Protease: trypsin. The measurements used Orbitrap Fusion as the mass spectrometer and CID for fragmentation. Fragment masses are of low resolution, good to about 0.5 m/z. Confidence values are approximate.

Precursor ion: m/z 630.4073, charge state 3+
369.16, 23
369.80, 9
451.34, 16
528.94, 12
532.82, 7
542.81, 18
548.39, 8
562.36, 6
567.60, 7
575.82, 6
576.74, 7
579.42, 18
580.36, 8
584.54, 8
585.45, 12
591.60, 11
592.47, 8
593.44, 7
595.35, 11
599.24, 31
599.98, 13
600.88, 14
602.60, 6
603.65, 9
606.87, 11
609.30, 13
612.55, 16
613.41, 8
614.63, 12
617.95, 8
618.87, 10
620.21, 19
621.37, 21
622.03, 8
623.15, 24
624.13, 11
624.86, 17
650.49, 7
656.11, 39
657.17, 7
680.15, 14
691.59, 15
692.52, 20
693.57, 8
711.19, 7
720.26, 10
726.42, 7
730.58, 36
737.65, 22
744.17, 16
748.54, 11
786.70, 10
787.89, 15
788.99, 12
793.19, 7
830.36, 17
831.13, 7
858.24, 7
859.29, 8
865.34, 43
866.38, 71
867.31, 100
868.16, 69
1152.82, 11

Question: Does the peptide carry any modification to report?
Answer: Yes, record a TMTpro tag on the N-terminus, a TMTpro tag on K1 and a TMTpro tag on K8.

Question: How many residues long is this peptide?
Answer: Peptide length = 8 residues.

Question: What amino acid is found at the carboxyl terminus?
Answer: K, that is, lysine.

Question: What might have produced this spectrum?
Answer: (+304.21)-K(+304.21)PSYILQK(+304.21) - 95%

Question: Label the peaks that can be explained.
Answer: 451.34 = y1 | 579.42 = y2 | 692.52 = y3 | 1152.82 = y7 | 737.65 = b1 | 542.81 = b4++ | 599.24 = b5++ | 656.11 = b6++ | 720.26 = b7++ | 562.36 = y2-NH3 | 711.19 = b7-H2O++ | 580.36 = y2 isotope | 693.57 = y3 isotope

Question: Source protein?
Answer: Breast cancer type 2 susceptibility protein (BRCA2, P51587), residues 1132 to 1139.

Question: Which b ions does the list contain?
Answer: b1, b4, b5, b6 and b7.

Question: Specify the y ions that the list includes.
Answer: y1, y2, y3 and y7.